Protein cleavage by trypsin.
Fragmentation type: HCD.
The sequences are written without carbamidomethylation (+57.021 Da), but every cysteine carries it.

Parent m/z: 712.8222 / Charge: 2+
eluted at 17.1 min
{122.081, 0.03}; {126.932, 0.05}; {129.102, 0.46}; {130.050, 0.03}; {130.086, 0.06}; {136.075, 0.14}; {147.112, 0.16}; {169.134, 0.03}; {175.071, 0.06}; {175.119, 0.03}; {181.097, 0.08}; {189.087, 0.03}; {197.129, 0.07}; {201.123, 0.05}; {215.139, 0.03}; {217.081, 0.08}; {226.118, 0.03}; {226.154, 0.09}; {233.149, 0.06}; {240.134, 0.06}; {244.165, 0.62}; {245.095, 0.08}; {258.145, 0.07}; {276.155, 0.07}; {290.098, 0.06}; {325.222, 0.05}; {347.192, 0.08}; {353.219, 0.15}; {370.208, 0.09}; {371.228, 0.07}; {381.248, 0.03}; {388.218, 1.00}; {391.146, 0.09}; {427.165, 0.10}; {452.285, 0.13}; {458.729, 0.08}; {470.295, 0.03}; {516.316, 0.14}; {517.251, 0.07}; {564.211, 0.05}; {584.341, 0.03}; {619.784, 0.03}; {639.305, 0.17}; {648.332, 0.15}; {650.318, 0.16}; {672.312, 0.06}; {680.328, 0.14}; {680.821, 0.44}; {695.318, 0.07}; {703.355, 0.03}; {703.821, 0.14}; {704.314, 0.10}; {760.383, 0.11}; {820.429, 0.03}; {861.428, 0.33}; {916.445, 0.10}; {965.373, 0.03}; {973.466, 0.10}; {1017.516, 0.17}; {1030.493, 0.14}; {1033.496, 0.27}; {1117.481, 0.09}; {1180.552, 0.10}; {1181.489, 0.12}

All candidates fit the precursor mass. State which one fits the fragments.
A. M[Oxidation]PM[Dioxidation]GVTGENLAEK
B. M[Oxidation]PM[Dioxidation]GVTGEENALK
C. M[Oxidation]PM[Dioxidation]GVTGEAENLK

Answer: A

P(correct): 90%
Fragment ions: [(147.112, "y1"), (276.155, "y2"), (347.192, "y3"), (703.355, "y6"), (760.383, "y7"), (861.428, "y8"), (1017.516, "y10"), (1180.552, "y11"), (639.305, "y12^2"), (245.095, "b2"), (564.211, "b5"), (965.373, "b9"), (129.102, "y1-H2O"), (130.086, "y1-NH3"), (258.145, "y2-H2O"), (181.097, "b2-CH4SO"), (680.821, "prec-CH4SO^2"), (703.821, "prec-H2O^2"), (704.314, "prec-NH3^2")]